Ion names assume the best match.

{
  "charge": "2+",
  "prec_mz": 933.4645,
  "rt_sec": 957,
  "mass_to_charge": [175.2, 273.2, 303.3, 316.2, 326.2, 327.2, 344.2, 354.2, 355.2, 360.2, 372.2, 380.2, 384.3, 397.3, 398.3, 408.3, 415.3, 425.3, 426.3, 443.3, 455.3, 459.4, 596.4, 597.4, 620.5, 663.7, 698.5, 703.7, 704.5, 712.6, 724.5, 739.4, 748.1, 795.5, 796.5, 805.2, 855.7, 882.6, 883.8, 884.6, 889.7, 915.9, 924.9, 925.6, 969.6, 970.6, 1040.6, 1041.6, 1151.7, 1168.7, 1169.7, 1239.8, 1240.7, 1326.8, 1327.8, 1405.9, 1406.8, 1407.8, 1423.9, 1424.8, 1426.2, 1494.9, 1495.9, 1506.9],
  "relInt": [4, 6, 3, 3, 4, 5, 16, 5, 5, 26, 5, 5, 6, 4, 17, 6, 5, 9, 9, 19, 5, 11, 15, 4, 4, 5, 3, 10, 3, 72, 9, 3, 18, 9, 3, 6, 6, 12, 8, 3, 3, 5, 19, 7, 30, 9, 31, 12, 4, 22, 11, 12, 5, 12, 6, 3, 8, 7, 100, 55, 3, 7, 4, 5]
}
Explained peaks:
- y1 +R, 175.2
- y3 +GA, 303.3
- y4 +G, 360.2
- y5 +V, 459.4
- y6 +H, 596.4
- y7 +Q, 724.5
- y8 +A, 795.5
- y9 +S, 882.6
- y10 +S, 969.6
- y11 +A, 1040.6
- y12 +Q, 1168.7
- y13 +A, 1239.8
- y13++, 620.5
- y14 +S, 1326.8
- y15 +P, 1423.9
- y15++, 712.6
- y16 +A, 1494.9
- y16++, 748.1
- y17++ +N, 805.2
- y18++ +T, 855.7
- b4, 372.2
- b5 +A, 443.3
- b8 +PSA, 698.5
- b16, 1506.9
- y12-NH3, 1151.7
- y15-H2O, 1405.9
- y15-NH3, 1406.8
- y15-H2O++, 703.7
- b4-H2O, 354.2
- b5-H2O, 425.3
- b5-NH3, 426.3
- a4, 344.2
- a5, 415.3
- precursor-H2O++, 924.9
- y6 M+1, 597.4
- y8 M+1, 796.5
- y10 M+1, 970.6
- y11 M+1, 1041.6
- y12 M+1, 1169.7
- y13 M+1, 1240.7
- y14 M+1, 1327.8
- y15 M+1, 1424.8
- y16 M+1, 1495.9
Best candidate: VGTNAPSAQASSAQHVGGAR
Match probability: 0.99
Also possible: none found
Error: +0.2 ppm | Bonds covered: 17 of 19 | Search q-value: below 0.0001 | Organism: Toxoplasma gondii | Order not fixed by the main ion series: V1-G2, G18-A19

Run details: Sample origin: Toxoplasma gondii. Digestion protease: trypsin. The spectra were recorded on Orbitrap Eclipse. Low-resolution MS/MS; allow 0.5 m/z on fragment masses.